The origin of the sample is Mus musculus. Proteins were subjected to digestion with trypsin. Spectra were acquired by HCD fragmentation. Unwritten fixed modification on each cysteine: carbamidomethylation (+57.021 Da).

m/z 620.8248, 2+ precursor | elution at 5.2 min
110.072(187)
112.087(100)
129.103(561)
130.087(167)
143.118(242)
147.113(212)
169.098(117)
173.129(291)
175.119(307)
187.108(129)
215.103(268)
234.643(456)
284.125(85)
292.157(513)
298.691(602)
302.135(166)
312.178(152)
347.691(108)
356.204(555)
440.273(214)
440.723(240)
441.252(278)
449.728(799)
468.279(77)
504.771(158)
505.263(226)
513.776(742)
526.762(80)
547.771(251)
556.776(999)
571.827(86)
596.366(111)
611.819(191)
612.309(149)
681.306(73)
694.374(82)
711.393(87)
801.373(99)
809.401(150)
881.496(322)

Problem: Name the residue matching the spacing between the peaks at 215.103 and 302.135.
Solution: The observed gap, 87.032, agrees with the residue mass of serine (S), 87.032.

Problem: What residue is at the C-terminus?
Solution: Lysine, written K.

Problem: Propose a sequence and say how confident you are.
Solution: VDSIDDRHRK
Reliability: 99%

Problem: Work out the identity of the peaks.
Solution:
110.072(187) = imm. H
112.087(100) = imm. R-NH3
129.103(561) = y_1-H2O+
130.087(167) = y_1-NH3+
143.118(242) = none
147.113(212) = y_1+
169.098(117) = none
173.129(291) = none
175.119(307) = none
187.108(129) = a_2+
215.103(268) = b_2+
234.643(456) = none
284.125(85) = b_3-H2O+
292.157(513) = none
298.691(602) = none
302.135(166) = b_3+
312.178(152) = none
347.691(108) = y_5-NH3++
356.204(555) = y_5++
440.273(214) = y_3+
440.723(240) = none
441.252(278) = none
449.728(799) = none
468.279(77) = none
504.771(158) = y_8-H2O++
505.263(226) = y_8-NH3++
513.776(742) = y_8++
526.762(80) = none
547.771(251) = b_9++
556.776(999) = none
571.827(86) = none
596.366(111) = none
611.819(191) = precursor-H2O++
612.309(149) = precursor-NH3++
681.306(73) = none
694.374(82) = y_5-NH3+
711.393(87) = none
801.373(99) = b_7+
809.401(150) = y_6-NH3+
881.496(322) = none

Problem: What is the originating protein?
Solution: Spectrin beta chain, non-erythrocytic 1 (Sptbn1, Q62261), residues 1250 to 1259.